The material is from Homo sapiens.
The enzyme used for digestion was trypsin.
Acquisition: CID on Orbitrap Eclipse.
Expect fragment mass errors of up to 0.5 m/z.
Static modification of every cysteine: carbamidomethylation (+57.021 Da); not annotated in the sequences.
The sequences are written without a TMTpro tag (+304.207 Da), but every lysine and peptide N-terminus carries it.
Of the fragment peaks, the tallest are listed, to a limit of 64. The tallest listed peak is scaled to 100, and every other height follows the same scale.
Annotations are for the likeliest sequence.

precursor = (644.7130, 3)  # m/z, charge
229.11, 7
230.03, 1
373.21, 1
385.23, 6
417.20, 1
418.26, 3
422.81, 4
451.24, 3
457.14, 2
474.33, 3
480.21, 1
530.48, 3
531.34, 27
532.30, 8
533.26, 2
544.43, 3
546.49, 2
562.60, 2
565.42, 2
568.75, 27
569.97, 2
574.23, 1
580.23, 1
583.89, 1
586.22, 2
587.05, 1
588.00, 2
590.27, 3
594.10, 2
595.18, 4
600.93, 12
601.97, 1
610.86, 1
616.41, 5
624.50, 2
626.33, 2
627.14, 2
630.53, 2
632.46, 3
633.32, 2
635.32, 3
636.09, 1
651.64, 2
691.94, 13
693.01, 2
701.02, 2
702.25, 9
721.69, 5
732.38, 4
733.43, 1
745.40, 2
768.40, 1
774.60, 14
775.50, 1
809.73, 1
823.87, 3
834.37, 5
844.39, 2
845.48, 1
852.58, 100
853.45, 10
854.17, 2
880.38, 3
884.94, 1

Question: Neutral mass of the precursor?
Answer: 1931.117 Da, found by subtracting 1.00728 from the m/z and multiplying the difference by 3.

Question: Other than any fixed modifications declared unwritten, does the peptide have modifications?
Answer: No, none.

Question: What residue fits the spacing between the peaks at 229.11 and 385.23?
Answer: The match is arginine (R): gap 156.12, residue mass 156.10.

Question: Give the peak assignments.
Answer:
229.11: y2
385.23: y3
544.43: b8(2+)
600.93: b9(2+)
691.94: b11-H2O(2+)
732.38: y6
733.43: y6 M+1
745.40: b5
774.60: b12(2+)
844.39: b6
852.58: b13(2+)

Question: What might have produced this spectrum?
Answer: GALQAVDQLSLFRPL, secure, 99%

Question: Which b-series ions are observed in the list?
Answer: b5, b6, b8, b9, b12 and b13.